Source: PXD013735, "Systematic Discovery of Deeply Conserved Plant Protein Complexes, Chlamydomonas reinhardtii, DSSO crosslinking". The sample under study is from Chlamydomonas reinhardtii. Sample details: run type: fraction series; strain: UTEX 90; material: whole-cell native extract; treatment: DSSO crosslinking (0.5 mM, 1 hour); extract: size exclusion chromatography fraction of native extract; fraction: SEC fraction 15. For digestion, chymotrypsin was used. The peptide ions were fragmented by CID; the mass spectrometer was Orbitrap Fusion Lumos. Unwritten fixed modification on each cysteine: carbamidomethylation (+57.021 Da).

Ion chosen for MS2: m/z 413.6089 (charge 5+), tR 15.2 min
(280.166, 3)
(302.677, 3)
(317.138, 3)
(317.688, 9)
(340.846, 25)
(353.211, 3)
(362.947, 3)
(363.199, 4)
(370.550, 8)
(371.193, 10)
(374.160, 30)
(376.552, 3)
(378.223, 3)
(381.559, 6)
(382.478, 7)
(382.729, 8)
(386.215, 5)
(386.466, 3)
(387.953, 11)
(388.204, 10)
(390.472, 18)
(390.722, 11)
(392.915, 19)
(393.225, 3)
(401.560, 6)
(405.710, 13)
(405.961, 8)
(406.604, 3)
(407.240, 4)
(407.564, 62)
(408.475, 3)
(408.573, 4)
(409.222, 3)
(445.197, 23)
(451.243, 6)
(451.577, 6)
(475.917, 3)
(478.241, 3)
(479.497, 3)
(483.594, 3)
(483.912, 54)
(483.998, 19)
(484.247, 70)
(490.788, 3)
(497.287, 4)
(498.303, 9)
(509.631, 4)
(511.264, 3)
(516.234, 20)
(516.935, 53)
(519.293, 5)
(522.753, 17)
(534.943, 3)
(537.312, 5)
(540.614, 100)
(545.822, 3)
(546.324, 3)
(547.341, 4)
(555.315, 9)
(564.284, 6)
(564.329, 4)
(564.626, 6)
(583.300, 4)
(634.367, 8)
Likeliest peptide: RCGAAVGTRDSDRERVKM, probability 90%
Theoretical neutral mass: 2063.0113 Da | Share of listed intensity explained: 51% | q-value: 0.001
Marked peaks: 317.14 b2, 340.85 y8+++, 374.16 b3, 445.20 b4, 483.91 y12+++, 484.25 y12+++ M+1, 516.23 b5, 516.94 y13+++, 522.75 b10++, 540.61 y14+++, 583.30 y16+++